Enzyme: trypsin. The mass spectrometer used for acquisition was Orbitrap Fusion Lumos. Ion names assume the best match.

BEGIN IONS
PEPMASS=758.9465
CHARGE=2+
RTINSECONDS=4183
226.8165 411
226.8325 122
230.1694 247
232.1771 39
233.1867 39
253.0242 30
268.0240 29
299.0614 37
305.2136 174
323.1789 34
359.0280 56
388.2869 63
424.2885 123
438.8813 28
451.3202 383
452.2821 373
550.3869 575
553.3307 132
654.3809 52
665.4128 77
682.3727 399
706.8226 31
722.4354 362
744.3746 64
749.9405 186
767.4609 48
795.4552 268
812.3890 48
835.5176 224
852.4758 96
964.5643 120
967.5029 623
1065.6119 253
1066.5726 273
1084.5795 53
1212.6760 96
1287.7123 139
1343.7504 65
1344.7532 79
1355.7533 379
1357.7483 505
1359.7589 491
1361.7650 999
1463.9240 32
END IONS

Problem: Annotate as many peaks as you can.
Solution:
305.21  whole tag
424.29  a1
451.32  y1
452.28  b1
550.39  y2
553.33  b2
654.38  a3
665.41  y3
682.37  b3
722.44  y4
749.94  parent-H2O++
767.46  a4
795.46  b4
835.52  y5
852.48  b5
964.56  y6
967.50  b6
1065.61  y7
1066.57  b7

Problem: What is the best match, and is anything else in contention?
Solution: (+304.21)-FTELGDVK(+304.21) (almost certain, 99%)

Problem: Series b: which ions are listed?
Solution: b1, b2, b3, b4, b5, b6 and b7.

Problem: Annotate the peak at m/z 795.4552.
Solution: The annotation at m/z 795.4552 is b4, which stands for the first 4 residues (FTEL), charge 1+.

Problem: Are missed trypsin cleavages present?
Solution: The peptide contains none.

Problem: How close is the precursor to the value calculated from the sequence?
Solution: Referenced to the computed m/z of 758.9470, the error is -0.6 ppm.